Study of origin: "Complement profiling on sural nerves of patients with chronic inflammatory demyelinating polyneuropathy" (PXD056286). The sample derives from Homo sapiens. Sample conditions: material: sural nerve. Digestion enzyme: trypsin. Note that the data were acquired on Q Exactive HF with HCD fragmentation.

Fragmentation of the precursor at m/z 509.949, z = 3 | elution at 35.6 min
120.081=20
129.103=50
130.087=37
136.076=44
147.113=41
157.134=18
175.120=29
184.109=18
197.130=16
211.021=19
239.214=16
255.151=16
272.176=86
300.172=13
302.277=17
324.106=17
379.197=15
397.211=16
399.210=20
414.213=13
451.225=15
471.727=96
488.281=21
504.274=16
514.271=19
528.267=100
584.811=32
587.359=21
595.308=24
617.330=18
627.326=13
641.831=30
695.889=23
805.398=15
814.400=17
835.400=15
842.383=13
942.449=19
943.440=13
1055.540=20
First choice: HLREYQDLLNVK
ID confidence: confident
Next best: n/a
Modified residues: none | Molecular formula: C68H110N20O20 | Calculated mass: 1526.8205 Da | Backbone bonds with an ion: 7 of 11
Interpreted peaks:
129.103 y1-H2O
130.087 y1-NH3
136.076 imm(Y)
147.113 y1
414.213 b6++
471.727 b7++
504.274 precursor-NH3+++
528.267 b8++
584.811 b9++
641.831 b10++
695.889 y11++
942.449 b7
1055.540 b8